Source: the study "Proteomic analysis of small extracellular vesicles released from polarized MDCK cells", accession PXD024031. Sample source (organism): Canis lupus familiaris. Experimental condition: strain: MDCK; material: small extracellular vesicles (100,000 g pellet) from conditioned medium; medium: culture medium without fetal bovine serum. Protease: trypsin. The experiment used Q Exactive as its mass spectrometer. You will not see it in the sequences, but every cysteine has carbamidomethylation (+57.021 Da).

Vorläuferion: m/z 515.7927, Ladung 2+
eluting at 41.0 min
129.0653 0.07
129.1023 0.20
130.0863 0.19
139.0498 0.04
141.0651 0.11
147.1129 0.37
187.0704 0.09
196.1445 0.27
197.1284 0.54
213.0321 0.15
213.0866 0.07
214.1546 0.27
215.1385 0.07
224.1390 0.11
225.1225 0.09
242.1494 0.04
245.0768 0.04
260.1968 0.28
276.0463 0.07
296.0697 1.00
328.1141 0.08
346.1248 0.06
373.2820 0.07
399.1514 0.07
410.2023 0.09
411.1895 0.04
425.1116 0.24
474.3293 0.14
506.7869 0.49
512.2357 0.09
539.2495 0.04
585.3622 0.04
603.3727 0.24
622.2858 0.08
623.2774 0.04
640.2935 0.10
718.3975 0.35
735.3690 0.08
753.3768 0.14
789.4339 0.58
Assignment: QLADETLLK (99%)
Modified residues: none
Chemical formula: C45H79N11O16
Calculated monoisotopic mass: 1029.5706 Da
Matched intensity: 67%
Cleavages seen: 7 of 8
Organism: Canis lupus
Stretches of unproven order: Q1-L2
Annotated peaks:
129.0653 0.07 <unassigned>
129.1023 0.20 <y1-H2O>
130.0863 0.19 <y1-NH3>
139.0498 0.04 <unassigned>
141.0651 0.11 <unassigned>
147.1129 0.37 <y1>
187.0704 0.09 <int. AD>
196.1445 0.27 <unassigned>
197.1284 0.54 <int. TL-H2O>
213.0321 0.15 <unassigned>
213.0866 0.07 <unassigned>
214.1546 0.27 <a2>
215.1385 0.07 <int. TL>
224.1390 0.11 <b2-H2O>
225.1225 0.09 <b2-NH3>
242.1494 0.04 <b2>
245.0768 0.04 <int. DE>
260.1968 0.28 <y2>
276.0463 0.07 <unassigned>
296.0697 1.00 <unassigned>
328.1141 0.08 <int. DET-H2O>
346.1248 0.06 <int. DET>
373.2820 0.07 <y3>
399.1514 0.07 <unassigned>
410.2023 0.09 <b4-H2O>
411.1895 0.04 <b4-NH3>
425.1116 0.24 <unassigned>
474.3293 0.14 <y4>
506.7869 0.49 <p-H2O++>
512.2357 0.09 <unassigned>
539.2495 0.04 <b5-H2O>
585.3622 0.04 <y5-H2O>
603.3727 0.24 <y5>
622.2858 0.08 <unassigned>
623.2774 0.04 <unassigned>
640.2935 0.10 <b6-H2O>
718.3975 0.35 <y6>
735.3690 0.08 <unassigned>
753.3768 0.14 <b7-H2O>
789.4339 0.58 <y7>